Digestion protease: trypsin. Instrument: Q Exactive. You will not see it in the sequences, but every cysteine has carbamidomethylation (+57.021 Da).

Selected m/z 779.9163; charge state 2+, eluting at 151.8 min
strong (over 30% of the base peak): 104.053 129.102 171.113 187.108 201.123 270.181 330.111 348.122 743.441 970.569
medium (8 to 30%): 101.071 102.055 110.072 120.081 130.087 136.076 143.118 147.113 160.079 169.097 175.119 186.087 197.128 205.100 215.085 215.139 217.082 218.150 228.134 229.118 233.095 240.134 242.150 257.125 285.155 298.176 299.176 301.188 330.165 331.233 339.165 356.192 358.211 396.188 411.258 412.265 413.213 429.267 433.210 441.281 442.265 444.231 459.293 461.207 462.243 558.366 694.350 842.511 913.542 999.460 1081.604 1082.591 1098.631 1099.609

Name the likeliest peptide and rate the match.
MTDLQGAVGQVQLAK, very strong

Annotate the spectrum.
101.071  immonium Q
104.053  immonium M
129.102  y1-H2O
130.087  y1-NH3
143.118  int AV-CO
147.113  y1
171.113  int AV
186.087  int QG
201.123  y2-NH3
205.100  a2
215.085  b2-H2O
217.082  int TD
218.150  y2
228.134  int QV
229.118  int DL
233.095  b2
242.150  int LQ
257.125  int QGA
285.155  int VGQ
330.111  b3-H2O
330.165  int TDL
331.233  y3
348.122  b3
356.192  int QVQ
413.213  int GQVQ
433.210  a4
441.281  y4-H2O
442.265  y4-NH3
459.293  y4
461.207  b4
558.366  y5
743.441  y7
842.511  y8
913.542  y9
970.569  y10
1081.604  y11-NH3
1098.631  y11

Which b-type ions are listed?
b2, b3 and b4.

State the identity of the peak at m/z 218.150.
m/z 218.150 is y2: the last 2 residues (AK), charge 1+.

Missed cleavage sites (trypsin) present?
No, none.